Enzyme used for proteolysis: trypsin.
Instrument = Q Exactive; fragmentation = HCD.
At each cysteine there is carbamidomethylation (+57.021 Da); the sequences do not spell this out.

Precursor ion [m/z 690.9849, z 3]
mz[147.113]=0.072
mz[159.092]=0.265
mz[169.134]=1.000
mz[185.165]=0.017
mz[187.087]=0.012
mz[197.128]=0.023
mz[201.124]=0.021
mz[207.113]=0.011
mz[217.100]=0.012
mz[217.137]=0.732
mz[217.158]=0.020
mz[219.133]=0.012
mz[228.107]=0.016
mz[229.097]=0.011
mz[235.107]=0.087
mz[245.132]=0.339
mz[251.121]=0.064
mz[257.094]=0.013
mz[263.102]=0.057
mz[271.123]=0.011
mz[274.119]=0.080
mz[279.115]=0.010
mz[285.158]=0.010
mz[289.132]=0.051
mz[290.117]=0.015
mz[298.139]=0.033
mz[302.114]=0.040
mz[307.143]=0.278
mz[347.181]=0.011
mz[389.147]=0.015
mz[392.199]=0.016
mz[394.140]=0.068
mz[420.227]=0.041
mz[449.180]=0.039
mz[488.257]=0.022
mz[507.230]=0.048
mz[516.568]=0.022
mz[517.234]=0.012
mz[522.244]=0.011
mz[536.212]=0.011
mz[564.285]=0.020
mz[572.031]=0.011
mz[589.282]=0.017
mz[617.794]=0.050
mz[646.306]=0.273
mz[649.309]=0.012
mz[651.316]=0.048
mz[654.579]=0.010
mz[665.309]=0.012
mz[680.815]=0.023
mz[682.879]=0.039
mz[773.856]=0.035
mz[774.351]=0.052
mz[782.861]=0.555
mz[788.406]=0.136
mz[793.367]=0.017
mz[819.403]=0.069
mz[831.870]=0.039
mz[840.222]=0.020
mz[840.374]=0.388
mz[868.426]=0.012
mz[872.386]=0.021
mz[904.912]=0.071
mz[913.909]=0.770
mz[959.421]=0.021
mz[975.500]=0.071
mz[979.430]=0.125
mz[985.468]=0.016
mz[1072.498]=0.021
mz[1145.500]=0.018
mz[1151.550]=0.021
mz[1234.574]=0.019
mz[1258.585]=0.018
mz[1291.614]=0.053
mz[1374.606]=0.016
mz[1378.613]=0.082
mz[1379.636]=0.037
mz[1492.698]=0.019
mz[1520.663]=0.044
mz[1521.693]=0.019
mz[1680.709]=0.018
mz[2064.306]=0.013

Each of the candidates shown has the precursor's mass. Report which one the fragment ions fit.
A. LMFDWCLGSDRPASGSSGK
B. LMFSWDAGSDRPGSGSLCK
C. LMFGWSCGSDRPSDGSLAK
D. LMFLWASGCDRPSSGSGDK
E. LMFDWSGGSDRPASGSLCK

E, which is LMFDWSGGSDRPASGSLCK. Per candidate, the matched b and y ions number 10 for A, 14 for B, 6 for C, 7 for D and 21 for E.

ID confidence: 99%
Fragment assignments: {"147.11": "y1", "159.09": "imm(W)", "201.12": "internal SL", "217.14": "a2", "235.11": "internal FD-CO", "245.13": "b2", "251.12": "internal MF-CO", "263.10": "internal FD", "274.12": "internal WS", "279.12": "internal MF", "289.13": "y2-H2O", "290.12": "y2-NH3", "302.11": "internal DW", "307.14": "y2", "389.15": "internal DWS", "392.20": "b3", "394.14": "internal MFD", "420.23": "y3", "449.18": "internal FDW", "488.26": "y9 2+", "507.23": "b4", "536.21": "internal FDWS", "564.29": "y5", "589.28": "y11 2+", "617.79": "y12 2+", "646.31": "y13 2+", "651.32": "y6", "680.82": "y14-H2O 2+", "773.86": "y15-H2O 2+", "774.35": "y15-NH3 2+", "782.86": "b15 2+", "819.40": "y8", "831.87": "y16-NH3 2+", "840.37": "y16 2+", "904.91": "y17-H2O 2+", "913.91": "y17 2+", "975.50": "y9", "979.43": "y18 2+", "1234.57": "y12", "1291.61": "y13", "1378.61": "y14"}